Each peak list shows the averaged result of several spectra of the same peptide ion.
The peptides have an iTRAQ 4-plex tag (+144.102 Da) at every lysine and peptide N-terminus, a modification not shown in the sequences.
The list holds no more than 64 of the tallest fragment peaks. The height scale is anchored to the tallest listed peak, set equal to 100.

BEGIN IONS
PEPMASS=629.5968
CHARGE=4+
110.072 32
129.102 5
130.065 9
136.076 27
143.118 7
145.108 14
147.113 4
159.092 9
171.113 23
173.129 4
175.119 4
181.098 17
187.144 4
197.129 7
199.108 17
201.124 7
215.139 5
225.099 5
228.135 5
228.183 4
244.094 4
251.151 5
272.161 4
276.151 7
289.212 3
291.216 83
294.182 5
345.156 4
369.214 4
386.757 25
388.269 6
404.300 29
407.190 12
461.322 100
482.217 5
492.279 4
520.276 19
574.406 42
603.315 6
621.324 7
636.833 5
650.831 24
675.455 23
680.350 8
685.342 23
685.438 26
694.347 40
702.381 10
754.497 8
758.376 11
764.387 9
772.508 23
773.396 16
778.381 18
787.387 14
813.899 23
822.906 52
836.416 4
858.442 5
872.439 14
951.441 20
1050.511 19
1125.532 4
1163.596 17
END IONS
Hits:
- MMITSQDVLHSWAVPTLGLK, 99%
Mods: only the fixed ones | Backbone bonds with an ion: 18 of 19
Identified fragments: 461.322 -> y3+ | 291.216 -> y1+ | 822.906 -> b13++ | 574.406 -> y4+ | 694.347 -> b11++ | 110.072 -> imm H | 404.300 -> y2+ | 386.757 -> y6++ | 650.831 -> b10++ | 171.113 -> AV internal | 675.455 -> y5+ | 813.899 -> b13-H2O++ | 685.342 -> b11-H2O++ | 772.508 -> y6+ | 951.441 -> b7+ | 520.276 -> b3+ | 1050.511 -> b8+ | 778.381 -> b12-H2O++ | 1163.596 -> b9+ | 181.098 -> PT-H2O internal | 199.108 -> PT internal | 787.387 -> b12++ | 872.439 -> b14++ | 145.108 -> cleaved tag | 407.190 -> b2+ | 159.092 -> imm W | 754.497 -> y6-H2O+ | 276.151 -> b1+ | 197.129 -> VP internal | 621.324 -> b4+ | 143.118 -> AV-CO internal | 603.315 -> b4-H2O+ | 482.217 -> HSWA internal | 215.139 -> IT internal | 225.099 -> HS internal | 251.151 -> LH internal | 492.279 -> a3+ | 836.416 -> b6+ | 272.161 -> TLG internal | 345.156 -> SWA internal | 369.214 -> AVPT internal | 187.144 -> IT-CO internal | 244.094 -> QD internal

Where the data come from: Sample from Plasmodium falciparum. Fragmentation by HCD.